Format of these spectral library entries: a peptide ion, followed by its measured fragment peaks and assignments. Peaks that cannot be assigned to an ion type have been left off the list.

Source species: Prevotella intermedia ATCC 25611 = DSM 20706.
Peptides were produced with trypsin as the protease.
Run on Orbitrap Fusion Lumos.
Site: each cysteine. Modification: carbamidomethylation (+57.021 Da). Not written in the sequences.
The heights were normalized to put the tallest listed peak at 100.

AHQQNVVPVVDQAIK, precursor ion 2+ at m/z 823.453
110.071 6 immonium H
129.102 7 y1-H2O
147.112 17 y1
181.108 18 a2
209.103 87 b2
260.197 13 y2
266.125 9 internal HQ
296.197 7 internal VVP
315.129 7 internal DQA
331.234 9 y3
337.162 52 b3
411.224 18 internal PVVD
414.198 7 internal VDQA
459.293 16 y4
465.220 10 b4
539.283 12 internal PVVDQ
574.319 14 y5
579.264 23 b5
610.320 21 internal PVVDQA
650.332 7 a6
673.388 11 y6
678.332 41 b6
760.374 18 b7-NH3
777.401 40 b7
787.930 9 y14 2+
869.508 100 y8
968.577 46 y9
973.524 10 b9
1067.646 8 y10
1068.652 11 y10 13C
1181.682 25 y11
1292.724 12 y12-NH3
1309.745 15 y12
1420.785 11 y13-NH3
1437.804 10 y13
Certainty: very strong, 99%

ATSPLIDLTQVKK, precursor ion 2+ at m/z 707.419
129.102 13 y1-H2O
130.086 3 y1-NH3
145.097 7 a2
147.112 14 y1
155.081 14 b2-H2O
157.097 5 internal SP-CO
173.092 5 b2
183.149 28 internal PL-CO
185.091 6 internal SP
211.143 23 internal PL
215.138 6 internal LT
228.171 5 internal VK
242.113 23 b3-H2O
275.208 12 y2
280.165 12 internal SPL-H2O
298.176 16 internal SPL
324.228 9 internal PLI
439.255 15 internal PLID
442.265 8 a5
458.225 4 internal DLTQ
470.259 7 b5
502.333 5 y4
529.334 10 y9 2+
568.856 6 y10-H2O 2+
577.860 100 y10 2+
603.379 13 y5
612.370 14 y11-H2O 2+
621.376 24 y11 2+
716.467 18 y6
831.492 73 y7
944.576 80 y8
1057.659 24 y9
1154.711 46 y10
1241.740 14 y11
Certainty: very strong, 99%

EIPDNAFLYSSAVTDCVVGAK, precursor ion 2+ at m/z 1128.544
120.080 5 immonium F
129.102 6 y1-H2O
147.112 10 y1
185.091 5 internal PD-CO
186.087 5 internal NA
213.086 25 internal PD
215.139 22 a2
275.171 33 y3
301.114 8 internal DNA
327.129 78 internal PDN
333.156 8 internal NAF
374.239 33 y4
377.112 6 internal TDC
398.167 86 internal PDNA
448.182 7 internal DNAF
473.308 11 y5
476.180 11 internal VTDC
511.252 6 internal FLYS
545.235 47 internal PDNAF
552.231 8 b5-NH3
622.282 36 b6-H2O
633.338 40 y6
640.298 6 b6
658.320 27 internal PDNAFL
748.365 20 y7
769.350 7 b7-H2O
770.336 9 b7-NH3
787.358 10 b7
849.412 51 y8
948.480 31 y9
1007.481 7 y19 2+
1019.518 25 y10
1106.549 38 y11
1175.575 5 y12-H2O
1193.581 90 y12
1356.643 100 y13
1469.729 56 y14
1616.797 30 y15
1687.835 9 y16
Certainty: very strong, 99%